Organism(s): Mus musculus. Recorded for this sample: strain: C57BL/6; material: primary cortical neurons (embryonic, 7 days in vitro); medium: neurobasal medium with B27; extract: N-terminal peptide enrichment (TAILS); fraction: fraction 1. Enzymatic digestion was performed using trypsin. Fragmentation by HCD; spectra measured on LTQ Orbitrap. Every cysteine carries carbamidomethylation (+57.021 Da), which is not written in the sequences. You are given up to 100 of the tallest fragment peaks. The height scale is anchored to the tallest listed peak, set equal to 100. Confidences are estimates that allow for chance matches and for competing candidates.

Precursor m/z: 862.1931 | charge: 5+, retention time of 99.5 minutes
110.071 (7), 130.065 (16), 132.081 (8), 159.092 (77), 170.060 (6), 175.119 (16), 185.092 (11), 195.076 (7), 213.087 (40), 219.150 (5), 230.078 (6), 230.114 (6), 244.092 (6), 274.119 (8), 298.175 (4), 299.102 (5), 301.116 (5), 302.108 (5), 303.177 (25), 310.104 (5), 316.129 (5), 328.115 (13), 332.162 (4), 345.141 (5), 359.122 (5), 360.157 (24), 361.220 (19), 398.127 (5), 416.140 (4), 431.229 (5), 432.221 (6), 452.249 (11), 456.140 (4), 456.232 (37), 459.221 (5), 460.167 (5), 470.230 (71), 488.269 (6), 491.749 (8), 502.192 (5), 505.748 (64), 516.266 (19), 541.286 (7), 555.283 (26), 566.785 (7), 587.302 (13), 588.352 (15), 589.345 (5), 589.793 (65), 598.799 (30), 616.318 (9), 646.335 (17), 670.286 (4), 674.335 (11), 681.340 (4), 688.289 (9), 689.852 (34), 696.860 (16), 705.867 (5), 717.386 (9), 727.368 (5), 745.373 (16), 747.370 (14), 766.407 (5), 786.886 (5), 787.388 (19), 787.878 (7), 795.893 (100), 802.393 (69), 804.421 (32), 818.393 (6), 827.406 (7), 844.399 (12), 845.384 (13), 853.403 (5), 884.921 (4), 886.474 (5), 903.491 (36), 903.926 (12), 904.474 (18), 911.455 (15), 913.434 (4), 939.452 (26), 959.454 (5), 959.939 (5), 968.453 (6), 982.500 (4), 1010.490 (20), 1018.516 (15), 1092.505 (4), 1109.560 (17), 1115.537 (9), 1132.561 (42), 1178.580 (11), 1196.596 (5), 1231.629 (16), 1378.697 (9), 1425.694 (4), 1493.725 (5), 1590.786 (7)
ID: (+28.03)-M(+15.99)WK(+28.03)ASAGHAVSITQDDGGADDWETDPDFVNDVSEK(+28.03)EQR (prob. 40%); else something else (prob. 60%)
Precursor neutral mass: 4305.929 Da
Matched peaks:
y13^2	795.893
Imm-W	159.092
y9	1132.561
y7	903.491
y11^2	689.852
y2	303.177
PDF internal	360.157
b7-NH3	787.388
y1	175.119
y10	1231.629
y8	1018.516
y4	588.352
y12^2	747.370
DPD internal	328.115
y14-H2O^2	844.399
y15^2	903.926
y7^2	452.249
y9-NH3	1115.537
y11	1378.697
y10^2	616.318
y5	717.386
y9^2	566.785
Imm-H	110.071
y13	1590.786
ASA internal	230.114
GAD internal	244.092
y3	432.221
y16^2	968.453
DGG internal	230.078
y13-H2O^2	786.886
y16-H2O^2	959.454
y16-NH3^2	959.939
TQD internal	345.141
PDFV internal	459.221
y14^2	853.403
QDD internal	359.122
DGGA internal	301.116
y12	1493.725
TQDD internal	460.167
QDDG internal	416.140
y11-NH3^2	681.340